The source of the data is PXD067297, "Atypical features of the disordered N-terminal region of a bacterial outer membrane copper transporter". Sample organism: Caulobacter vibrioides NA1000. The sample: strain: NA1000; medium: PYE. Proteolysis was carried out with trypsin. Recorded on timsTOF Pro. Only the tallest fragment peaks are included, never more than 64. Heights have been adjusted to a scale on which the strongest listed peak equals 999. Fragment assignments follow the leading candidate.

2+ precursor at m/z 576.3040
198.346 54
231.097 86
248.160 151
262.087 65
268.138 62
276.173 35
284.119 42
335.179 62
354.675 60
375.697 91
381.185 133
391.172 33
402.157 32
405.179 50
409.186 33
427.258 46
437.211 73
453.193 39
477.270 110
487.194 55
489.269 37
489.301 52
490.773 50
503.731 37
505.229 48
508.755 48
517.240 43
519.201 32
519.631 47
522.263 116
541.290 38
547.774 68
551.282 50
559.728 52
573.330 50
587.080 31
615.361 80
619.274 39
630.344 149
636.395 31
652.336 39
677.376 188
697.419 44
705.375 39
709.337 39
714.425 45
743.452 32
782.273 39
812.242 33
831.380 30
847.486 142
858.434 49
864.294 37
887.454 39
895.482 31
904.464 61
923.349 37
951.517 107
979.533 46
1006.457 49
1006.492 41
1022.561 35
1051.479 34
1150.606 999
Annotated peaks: 248.160 (y2+ +TK) | 573.330 (y5+ +EPV) | 630.344 (y6+ +G) | 951.517 (y9+ +AHL) | 409.186 (b4+) | 522.263 (b5+ +L) | 354.675 (b7++ +GE) | 904.464 (b9+ +PV) | 427.258 (y4-NH3+) | 391.172 (b4-H2O+)
Hits:
* AEAHLGEPVTK (0.98)
Elemental formula: C50H82N14O17; Calculated monoisotopic mass: 1150.5982 Da; Precursor error: -4.2 ppm; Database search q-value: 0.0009; Measured neutral mass: 1150.593 Da; Peptide ends: one end was not made by the enzyme